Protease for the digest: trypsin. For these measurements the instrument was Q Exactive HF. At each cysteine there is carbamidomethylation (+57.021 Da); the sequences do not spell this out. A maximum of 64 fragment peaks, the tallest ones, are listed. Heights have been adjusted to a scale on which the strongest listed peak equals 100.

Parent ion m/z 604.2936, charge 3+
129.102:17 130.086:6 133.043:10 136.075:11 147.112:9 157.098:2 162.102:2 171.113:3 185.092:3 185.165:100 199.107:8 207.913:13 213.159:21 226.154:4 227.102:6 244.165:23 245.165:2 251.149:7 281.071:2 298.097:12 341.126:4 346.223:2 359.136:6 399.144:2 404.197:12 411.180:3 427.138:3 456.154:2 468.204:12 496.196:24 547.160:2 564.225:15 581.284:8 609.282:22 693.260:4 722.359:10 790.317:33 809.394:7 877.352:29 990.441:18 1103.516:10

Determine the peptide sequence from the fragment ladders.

The precursor ion at m/z 604.2936 carries charge 3+, so its neutral mass is 1809.859 Da.

Stepping through the y ions from the C-terminus, beginning from water plus a proton (19.018):
y1 147.112: +128.094 = K
y2 244.165: +97.053 = P
y3 404.197: +160.032 = C(+57.02)
y4 564.225: +160.028 = C(+57.02)
y5 693.260: +129.035 = E
y6 790.317: +97.057 = P
y7 877.352: +87.035 = S
y8 990.441: +113.089 = L/I
y9 1103.516: +113.075 = L/I
Delta mass, final y ion to intact peptide (MH+): 707.35 = a gap of unknown composition

So far the sequence reads (707.35 Da)LLSPECCPK, with masses in place of the unread parts. L = Leu or Ile.

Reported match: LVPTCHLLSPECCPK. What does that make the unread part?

707.35: LVPTC[+57.0215]H, 707.342 by calculation
Whole peptide: calculated 1809.858 Da, measured 1809.859.

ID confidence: secure
Matched peaks:
y1-H2O 129.102
y1-NH3 130.086
C(cam) immonium 133.043
y1 147.112
internal SP-CO 157.098
internal PT-CO 171.113
internal SP 185.092
a2 185.165
internal PT 199.107
b2 213.159
y2-H2O 226.154
internal PE 227.102
y2 244.165
internal HL 251.149
internal CH 298.097
internal PTC-H2O 341.126
internal PTC 359.136
internal TCH 399.144
y3 404.197
internal CHL 411.180
internal PTCH 496.196
internal PECC 547.160
y4 564.225
internal PTCHL 609.282
y5 693.260
internal PTCHLL 722.359
y6 790.317
y7 877.352
y8 990.441
y9 1103.516